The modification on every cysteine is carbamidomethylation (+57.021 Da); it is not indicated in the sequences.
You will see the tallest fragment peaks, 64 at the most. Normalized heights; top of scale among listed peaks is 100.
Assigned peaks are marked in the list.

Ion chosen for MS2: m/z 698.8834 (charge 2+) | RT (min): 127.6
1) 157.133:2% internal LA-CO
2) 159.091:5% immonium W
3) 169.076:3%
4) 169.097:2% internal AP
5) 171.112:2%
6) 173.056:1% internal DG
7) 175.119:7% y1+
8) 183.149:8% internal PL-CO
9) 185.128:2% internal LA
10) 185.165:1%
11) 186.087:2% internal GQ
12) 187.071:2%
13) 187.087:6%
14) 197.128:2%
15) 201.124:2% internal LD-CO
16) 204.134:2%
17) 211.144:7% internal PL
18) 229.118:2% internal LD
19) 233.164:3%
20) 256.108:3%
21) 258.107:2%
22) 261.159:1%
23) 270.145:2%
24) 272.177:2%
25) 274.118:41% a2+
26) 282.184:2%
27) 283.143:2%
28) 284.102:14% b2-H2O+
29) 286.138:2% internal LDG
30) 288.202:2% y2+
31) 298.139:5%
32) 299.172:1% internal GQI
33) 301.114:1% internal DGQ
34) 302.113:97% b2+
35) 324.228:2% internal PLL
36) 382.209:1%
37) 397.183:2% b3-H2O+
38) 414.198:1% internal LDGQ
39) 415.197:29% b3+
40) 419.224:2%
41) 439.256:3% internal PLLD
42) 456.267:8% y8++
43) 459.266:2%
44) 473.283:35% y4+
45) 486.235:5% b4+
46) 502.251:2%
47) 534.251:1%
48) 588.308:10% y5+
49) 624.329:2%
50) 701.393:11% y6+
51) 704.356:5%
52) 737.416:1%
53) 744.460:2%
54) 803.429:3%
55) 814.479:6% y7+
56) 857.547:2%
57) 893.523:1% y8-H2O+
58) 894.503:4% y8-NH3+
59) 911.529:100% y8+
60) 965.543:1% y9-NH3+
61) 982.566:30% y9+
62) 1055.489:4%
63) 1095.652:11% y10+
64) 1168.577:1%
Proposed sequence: DWLAPLLDGQIR (confidence 99%)
Mass error: +0.9 ppm
Share of listed intensity explained: 87%
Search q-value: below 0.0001
Source protein: Acyl-CoA dehydrogenase family protein (SPO0879, Q5LV23)
Protein positions: 125-136
Neutral mass: 1395.752 Da

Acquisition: The study's record names Alteromonas macleodii and Ruegeria pomeroyi DSS-3. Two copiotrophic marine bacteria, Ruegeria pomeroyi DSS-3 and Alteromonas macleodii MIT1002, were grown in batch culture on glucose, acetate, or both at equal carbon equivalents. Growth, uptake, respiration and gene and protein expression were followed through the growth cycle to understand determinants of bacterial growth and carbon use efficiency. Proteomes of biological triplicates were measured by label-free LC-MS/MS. The sample: strain: DSS-3; material: cells; medium: glucose + acetate. Cleaved with trypsin. Analysis was carried out on Orbitrap Fusion.